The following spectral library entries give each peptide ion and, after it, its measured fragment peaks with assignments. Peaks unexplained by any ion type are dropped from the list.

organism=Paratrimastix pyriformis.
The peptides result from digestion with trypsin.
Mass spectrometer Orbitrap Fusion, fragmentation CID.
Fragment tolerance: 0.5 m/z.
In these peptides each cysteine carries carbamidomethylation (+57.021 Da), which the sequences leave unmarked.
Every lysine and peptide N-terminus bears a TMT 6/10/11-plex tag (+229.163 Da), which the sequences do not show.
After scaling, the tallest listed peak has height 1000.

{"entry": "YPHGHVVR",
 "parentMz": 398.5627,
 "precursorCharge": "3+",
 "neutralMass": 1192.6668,
 "mass": [175.13,255.79,274.25,284.29,314.33,342.78,352.66,365.24,373.29,374.25,392.89,411.35,460.83,490.28,491.22,510.39,567.26,568.30,599.35,627.31,628.38,684.33,685.39,704.41],
 "RelativeIntensity": [170,373,184,1000,629,408,48,81,623,121,938,312,300,316,58,600,706,191,84,546,95,179,29,42],
 "ion": ["y1","y4^2+","y2","y5^2+","b3^2+","b4^2+","y6^2+","a1","y3","y3 M+1","prec-18^3+","b5^2+","b6^2+","b2","b2 M+1","b7^2+ or y4","y5","y5 M+1","a3","b3","b3 M+1","b4","b4 M+1","y6"]}
Reliability: confident